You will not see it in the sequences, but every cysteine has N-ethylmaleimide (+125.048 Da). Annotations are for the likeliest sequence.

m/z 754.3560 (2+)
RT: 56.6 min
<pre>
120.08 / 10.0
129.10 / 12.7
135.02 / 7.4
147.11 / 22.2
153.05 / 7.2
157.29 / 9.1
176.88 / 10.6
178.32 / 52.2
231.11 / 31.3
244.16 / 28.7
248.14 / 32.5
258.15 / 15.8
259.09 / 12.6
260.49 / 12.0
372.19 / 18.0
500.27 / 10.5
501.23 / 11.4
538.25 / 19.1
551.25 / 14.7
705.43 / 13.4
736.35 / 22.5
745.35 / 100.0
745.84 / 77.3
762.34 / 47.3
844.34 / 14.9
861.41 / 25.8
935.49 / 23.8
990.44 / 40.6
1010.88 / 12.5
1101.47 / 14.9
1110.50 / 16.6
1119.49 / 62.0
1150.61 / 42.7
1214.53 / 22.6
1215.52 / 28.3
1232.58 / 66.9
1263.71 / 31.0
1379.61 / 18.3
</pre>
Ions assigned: 147.11: y1 +K, 538.25: y4 +FDE, 762.34: y6 +SH, 861.41: y7 +V, 990.44: y8 +E, 1119.49: y9 +E, 129.10: y1-H2O, 258.15: y2-H2O, 1101.47: y9-H2O, 551.25: y9-H2O^2, 372.19: b3-NH3, 501.23: b4-NH3, 1214.53: b10-H2O, 1215.52: b10-NH3, 248.14: a2, 745.35: precursor-H2O^2, 745.84: precursor-NH3^2, 259.09: internal EE, 120.08: F immonium
Hits:
1. QFLEEVSHFDEK: 0.99
Modified residues: none; Calculated mass: 1506.6991 Da; Precursor error: -1.1 ppm; Explained intensity: 58%; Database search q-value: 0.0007; Neutral mass: 1506.697 Da

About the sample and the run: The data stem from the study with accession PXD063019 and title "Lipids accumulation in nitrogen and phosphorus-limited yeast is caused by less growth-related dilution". Species in the dataset: Yarrowia lipolytica and Rhodotorula toruloides. The sample: strain: IFO0880; material: cells; method: label-free data-dependent acquisition, Orbitrap Fusion Lumos. Digest: trypsin. The peptide ions were fragmented by HCD.